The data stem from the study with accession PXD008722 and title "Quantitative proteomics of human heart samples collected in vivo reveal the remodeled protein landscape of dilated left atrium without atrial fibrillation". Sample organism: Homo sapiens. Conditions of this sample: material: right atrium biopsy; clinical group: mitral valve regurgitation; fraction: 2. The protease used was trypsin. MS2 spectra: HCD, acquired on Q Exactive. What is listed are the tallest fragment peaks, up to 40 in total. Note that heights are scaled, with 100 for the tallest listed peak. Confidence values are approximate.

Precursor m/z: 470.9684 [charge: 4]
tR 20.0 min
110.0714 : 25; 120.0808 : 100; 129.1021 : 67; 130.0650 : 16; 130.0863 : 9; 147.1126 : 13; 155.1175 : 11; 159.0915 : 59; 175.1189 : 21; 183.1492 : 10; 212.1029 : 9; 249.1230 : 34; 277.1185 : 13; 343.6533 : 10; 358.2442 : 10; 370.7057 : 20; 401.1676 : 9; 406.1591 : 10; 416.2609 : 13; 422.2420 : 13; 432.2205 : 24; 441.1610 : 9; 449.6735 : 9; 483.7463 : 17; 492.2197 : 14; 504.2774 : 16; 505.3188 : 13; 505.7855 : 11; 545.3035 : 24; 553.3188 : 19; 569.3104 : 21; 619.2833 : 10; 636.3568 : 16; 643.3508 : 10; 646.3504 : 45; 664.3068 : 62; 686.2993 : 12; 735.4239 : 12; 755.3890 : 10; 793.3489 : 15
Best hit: NDGHYRGDPNWFM(ox)KK (prob. 0.90)
Mods: oxidation on M13 | Elemental formula: C83H117N25O24S | Theoretical neutral mass: 1879.8424 Da | Precursor mass error: +1.1 ppm | Explained intensity: 47% | Organism: Homo sapiens
Peak labels: imm(H) = 110.0714, imm(F) = 120.0808, y1-H2O+ = 129.1021, y1-NH3+ = 130.0863, y1+ = 147.1126, imm(W) = 159.0915, y3-CH4SO+ = 358.2442, y3+ = 422.2420, y10+++ = 432.2205, b8-NH3++ = 449.6735, y7++ = 483.7463, int. YRGD = 492.2197, y4+ = 569.3104, y5+ = 755.3890